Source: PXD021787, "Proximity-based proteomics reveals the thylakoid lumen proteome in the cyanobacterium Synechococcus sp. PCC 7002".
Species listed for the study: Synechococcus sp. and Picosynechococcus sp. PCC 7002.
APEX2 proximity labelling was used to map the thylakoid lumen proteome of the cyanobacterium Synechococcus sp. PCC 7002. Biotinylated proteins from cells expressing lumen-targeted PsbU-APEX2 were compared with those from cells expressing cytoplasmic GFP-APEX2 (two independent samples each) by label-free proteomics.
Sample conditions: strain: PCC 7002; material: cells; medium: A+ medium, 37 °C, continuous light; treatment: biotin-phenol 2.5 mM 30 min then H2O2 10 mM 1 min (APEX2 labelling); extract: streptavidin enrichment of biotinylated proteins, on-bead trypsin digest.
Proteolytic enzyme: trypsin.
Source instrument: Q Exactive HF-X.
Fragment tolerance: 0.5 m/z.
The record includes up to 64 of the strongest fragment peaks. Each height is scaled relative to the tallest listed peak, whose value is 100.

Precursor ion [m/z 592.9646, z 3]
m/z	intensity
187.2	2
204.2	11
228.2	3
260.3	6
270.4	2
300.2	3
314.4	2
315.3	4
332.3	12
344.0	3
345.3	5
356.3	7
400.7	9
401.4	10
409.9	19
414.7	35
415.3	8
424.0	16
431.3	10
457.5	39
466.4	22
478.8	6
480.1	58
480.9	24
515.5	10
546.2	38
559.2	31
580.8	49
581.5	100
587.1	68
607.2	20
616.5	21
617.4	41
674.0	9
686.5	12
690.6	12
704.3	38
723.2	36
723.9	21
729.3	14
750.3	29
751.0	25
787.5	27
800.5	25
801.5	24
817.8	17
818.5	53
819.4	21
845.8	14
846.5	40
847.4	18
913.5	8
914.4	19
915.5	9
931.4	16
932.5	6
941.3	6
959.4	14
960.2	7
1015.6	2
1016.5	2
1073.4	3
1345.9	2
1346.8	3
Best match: MQDAITSVINSADVQGK (very high, 99%)
Modified residues: none
Molecular formula: C73H125N21O28S
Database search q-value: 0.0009
Source protein: Allophycocyanin beta subunit (apcB, O68970)
Residues: 1-17
Order taken from the database: M1-Q2, D3-V8, G16-K17
Ions assigned:
y2 204.2
y3 332.3
y4 431.3
y5 546.2
y6 617.4
y7 704.3
y8 818.5
y8²⁺ 409.9
y9 931.4
y9²⁺ 466.4
b2 260.3
b8 846.5
b8²⁺ 424.0
b9 959.4
b9²⁺ 480.1
b10 1073.4
b11²⁺ 580.8
b12²⁺ 616.5
b13 1346.8
b13²⁺ 674.0
b14²⁺ 723.2
b15²⁺ 787.5
y3-NH3 315.3
y7-H2O 686.5
y8-H2O²⁺ 400.7
y9-H2O 913.5
y9-NH3 914.4
y9-H2O²⁺ 457.5
b7-H2O 729.3
b8-H2O²⁺ 414.7
b12-H2O²⁺ 607.2
b5 or y11²⁺ 559.2
precursor-H2O³⁺ 587.1
y8+i 819.4
b8+i 847.4
y9-NH3+i 915.5
y9+i 932.5
b9+i 960.2